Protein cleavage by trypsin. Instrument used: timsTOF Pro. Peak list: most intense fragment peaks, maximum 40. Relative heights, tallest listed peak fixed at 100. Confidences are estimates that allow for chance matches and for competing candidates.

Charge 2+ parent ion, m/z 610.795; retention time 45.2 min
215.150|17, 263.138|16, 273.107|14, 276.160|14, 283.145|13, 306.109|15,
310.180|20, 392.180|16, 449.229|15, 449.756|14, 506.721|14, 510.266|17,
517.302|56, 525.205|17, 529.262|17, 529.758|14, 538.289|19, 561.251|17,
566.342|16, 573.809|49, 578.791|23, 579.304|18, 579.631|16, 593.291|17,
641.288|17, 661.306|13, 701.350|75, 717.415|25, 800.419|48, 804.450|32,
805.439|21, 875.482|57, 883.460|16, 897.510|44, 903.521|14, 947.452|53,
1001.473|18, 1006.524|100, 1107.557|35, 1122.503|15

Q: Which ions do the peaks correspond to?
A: 310.180 y2, 392.180 internal-YDL, 525.205 internal-M(ox)VYD, 538.289 y4, 561.251 y8(2+), 578.791 precursor-CH4SO(2+), 701.350 y5, 800.419 y6, 883.460 y7-CH4SO, 947.452 y7

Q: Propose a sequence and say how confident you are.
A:
1. VC(pam)M(ox)VYDLYK 0.99
Apparently also in the isolation window: ITMASSLSSPVK, charge 2, m/z 610.83; its peaks: 517.302 y5, 717.415 y7, 804.450 y8, 875.482 y9, 1006.524 y10